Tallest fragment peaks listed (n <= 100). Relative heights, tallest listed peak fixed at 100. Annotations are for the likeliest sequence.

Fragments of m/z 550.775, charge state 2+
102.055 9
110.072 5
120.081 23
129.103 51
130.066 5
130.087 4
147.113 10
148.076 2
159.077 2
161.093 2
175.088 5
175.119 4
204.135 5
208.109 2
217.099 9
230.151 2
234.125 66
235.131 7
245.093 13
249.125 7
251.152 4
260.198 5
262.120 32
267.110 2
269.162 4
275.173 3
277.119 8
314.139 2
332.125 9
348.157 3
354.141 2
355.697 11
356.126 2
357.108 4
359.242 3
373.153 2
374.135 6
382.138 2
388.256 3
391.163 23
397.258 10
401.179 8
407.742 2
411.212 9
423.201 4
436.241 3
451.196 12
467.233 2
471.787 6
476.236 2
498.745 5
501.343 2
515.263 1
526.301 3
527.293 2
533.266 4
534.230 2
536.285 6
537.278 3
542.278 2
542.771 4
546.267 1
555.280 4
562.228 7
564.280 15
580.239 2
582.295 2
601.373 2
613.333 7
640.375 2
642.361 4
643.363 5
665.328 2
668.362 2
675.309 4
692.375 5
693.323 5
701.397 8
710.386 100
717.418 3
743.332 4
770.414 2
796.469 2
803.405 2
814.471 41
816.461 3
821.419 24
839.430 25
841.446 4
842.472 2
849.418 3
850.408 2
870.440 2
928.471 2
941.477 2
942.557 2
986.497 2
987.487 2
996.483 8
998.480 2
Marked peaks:
y1 +K: 147.113
y2 +L: 260.198
y3 +H: 397.258
y4 +E: 526.301
y5 +S: 613.333
y6 +P: 710.386
y6^2: 355.697
y7 +E: 839.430
y8 +F: 986.497
b2 +NF: 262.120
b3 +E: 391.163
y1-18: 129.103
y1-17: 130.087
y6-18: 692.375
y7-18: 821.419
y7-18^2: 411.212
b2-17: 245.093
b3-18: 373.153
b3-17: 374.135
a2: 234.125
internal FE-28: 249.125
internal HL: 251.152
internal EH: 267.110
internal FE: 277.119
internal SEH: 354.141
internal PSEH: 451.196
internal PSEHL: 564.280
E immonium: 102.055
H immonium: 110.072
F immonium: 120.081
Top hit: NFEPSEHLK
Confidence: 99%
Modifications: none
Chemical formula: C49H73N13O16
Intensity explained: 65%
Backbone bonds with an ion: 8 of 8
Precursor neutral mass: 1099.535 Da
Residues whose order the peaks leave open: none

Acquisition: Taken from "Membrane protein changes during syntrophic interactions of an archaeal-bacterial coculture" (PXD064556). Species listed for the study: Nitratidesulfovibrio vulgaris str. Hildenborough and Methanococcus maripaludis S2. Conditions of this sample: material: whole cells; medium: CCMA medium, anaerobic, 37 °C; time: stationary phase. The digesting enzyme was trypsin. Acquired on Orbitrap Exploris 480 with HCD.